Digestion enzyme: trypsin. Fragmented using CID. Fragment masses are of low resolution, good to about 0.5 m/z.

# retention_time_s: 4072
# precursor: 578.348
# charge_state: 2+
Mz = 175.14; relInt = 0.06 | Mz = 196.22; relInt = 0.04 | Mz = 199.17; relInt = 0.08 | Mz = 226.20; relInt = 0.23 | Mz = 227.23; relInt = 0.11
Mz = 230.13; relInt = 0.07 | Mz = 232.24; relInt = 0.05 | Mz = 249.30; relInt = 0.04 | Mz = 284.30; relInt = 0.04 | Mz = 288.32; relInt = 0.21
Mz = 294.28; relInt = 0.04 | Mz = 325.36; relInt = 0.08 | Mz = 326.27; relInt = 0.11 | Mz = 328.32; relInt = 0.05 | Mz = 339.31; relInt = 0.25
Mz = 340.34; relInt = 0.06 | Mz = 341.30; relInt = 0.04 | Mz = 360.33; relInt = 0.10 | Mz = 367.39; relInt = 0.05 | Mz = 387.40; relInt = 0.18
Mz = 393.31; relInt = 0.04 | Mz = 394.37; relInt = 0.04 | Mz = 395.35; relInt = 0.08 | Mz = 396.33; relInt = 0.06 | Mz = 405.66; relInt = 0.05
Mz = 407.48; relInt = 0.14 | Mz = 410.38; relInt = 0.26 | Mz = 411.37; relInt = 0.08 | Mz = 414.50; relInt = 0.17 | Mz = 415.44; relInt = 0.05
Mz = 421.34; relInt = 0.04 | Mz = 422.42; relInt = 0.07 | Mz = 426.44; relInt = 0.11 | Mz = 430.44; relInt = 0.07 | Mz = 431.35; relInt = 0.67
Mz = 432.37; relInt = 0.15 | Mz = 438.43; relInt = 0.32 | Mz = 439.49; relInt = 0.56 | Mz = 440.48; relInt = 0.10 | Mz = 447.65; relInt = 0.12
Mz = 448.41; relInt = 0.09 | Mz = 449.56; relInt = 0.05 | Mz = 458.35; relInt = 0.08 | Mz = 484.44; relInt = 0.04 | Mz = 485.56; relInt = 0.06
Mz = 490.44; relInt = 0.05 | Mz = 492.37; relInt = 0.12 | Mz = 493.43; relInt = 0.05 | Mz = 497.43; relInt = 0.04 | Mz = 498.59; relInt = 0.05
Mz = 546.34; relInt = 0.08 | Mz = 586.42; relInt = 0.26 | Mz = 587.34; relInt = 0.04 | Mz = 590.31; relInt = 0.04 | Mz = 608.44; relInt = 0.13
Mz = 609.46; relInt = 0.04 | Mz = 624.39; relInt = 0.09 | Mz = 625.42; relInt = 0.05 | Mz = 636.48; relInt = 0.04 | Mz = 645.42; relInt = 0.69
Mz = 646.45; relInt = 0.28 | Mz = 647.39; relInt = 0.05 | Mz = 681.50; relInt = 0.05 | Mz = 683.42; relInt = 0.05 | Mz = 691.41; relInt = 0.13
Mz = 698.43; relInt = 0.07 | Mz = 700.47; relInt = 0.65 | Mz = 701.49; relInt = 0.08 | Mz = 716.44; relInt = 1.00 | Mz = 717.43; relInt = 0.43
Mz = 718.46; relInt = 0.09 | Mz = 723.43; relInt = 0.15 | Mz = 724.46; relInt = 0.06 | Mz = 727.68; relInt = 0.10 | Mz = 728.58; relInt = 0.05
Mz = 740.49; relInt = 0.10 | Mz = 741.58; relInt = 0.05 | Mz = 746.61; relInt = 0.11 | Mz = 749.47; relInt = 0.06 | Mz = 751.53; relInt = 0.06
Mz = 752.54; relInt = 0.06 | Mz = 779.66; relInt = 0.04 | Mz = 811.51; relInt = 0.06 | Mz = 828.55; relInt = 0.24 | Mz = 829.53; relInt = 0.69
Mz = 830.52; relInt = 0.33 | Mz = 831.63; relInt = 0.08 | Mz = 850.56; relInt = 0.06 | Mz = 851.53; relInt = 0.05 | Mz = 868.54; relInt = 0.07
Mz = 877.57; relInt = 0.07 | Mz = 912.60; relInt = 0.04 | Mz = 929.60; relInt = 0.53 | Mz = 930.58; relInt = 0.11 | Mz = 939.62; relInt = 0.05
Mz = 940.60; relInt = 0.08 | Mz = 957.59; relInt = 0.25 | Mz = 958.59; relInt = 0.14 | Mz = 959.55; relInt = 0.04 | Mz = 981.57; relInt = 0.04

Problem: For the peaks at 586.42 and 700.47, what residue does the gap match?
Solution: The spacing of 114.05 matches asparagine (N), whose residue mass is 114.04.

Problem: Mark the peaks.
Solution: 175.14 y1 | 199.17 a2 | 227.23 b2 | 288.32 y2 | 328.32 b3 | 387.40 y3 | 438.43 b4-18 | 458.35 y4 | 586.42 y5 | 587.34 y5 13C | 681.50 b6-17 | 683.42 y6-17 | 698.43 b6 | 700.47 y6 | 701.49 y6 13C | 751.53 b7-18 | 811.51 y7-17 | 828.55 y7 | 850.56 b8-18 | 868.54 b8 | 912.60 y8-17 | 929.60 y8 | 930.58 y8 13C | 981.57 b9

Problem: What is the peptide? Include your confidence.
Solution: LLTQNQAVLR [firm, 99%]

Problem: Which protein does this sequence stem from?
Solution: Phosphoribosylformylglycinamidine synthase (B9G79_04250, A0A1Z3N5T1, Bdellovibrio bacteriovorus), residues 174 to 183.